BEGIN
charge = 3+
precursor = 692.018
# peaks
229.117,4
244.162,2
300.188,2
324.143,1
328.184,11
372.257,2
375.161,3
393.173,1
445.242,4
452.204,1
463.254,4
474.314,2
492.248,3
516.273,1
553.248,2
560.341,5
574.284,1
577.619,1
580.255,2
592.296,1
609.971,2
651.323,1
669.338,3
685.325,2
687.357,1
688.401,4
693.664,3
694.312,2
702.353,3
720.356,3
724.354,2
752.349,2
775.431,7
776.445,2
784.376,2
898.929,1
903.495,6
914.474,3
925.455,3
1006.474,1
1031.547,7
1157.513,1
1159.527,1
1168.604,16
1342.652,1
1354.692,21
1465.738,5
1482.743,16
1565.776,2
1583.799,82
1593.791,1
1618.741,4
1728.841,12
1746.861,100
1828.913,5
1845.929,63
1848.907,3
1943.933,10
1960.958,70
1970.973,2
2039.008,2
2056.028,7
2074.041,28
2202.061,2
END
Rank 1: LDVYTQWHQQSQSTKPK (prob. 0.99)
Monoisotopic mass: 2073.0280 Da | Bond coverage: 14 of 16 | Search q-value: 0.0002 | Species: Homo sapiens | Precursor neutral mass: 2073.032 Da
Peak labels: y14+ = 1746.86, y13+ = 1583.80, y16+ = 1960.96, y15+ = 1845.93, prec+ = 2074.04, y11+ = 1354.69, y12+ = 1482.74, y10+ = 1168.60, y14-H2O+ = 1728.84, b3+ = 328.18, y16-NH3+ = 1943.93, y7+ = 775.43, y9+ = 1031.55, y8+ = 903.50, y15-NH3+ = 1828.91, y5+ = 560.34, y12-NH3+ = 1465.74, y6+ = 688.40, b2+ = 229.12, internal-QSTK = 445.24, y15-H2O++ = 914.47, y11-NH3++ = 669.34, internal-VYTQ = 492.25, b6+ = 720.36, b6-H2O+ = 702.35, b11-NH3++ = 685.33, y13-H2O+ = 1565.78, internal-TQWH = 553.25, y2+ = 244.16, y3+ = 372.26, a3+ = 300.19, b5+ = 592.30, internal-QWH = 452.20, internal-WH = 324.14, y9++ = 516.27, b5-H2O+ = 574.28

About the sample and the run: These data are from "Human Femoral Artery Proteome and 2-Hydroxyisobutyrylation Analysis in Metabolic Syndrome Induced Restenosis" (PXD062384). organism=Homo sapiens. Proteolysis: trypsin. Source instrument: timsTOF Pro. The software merged each recognised isotope cluster into one peak at charge 1.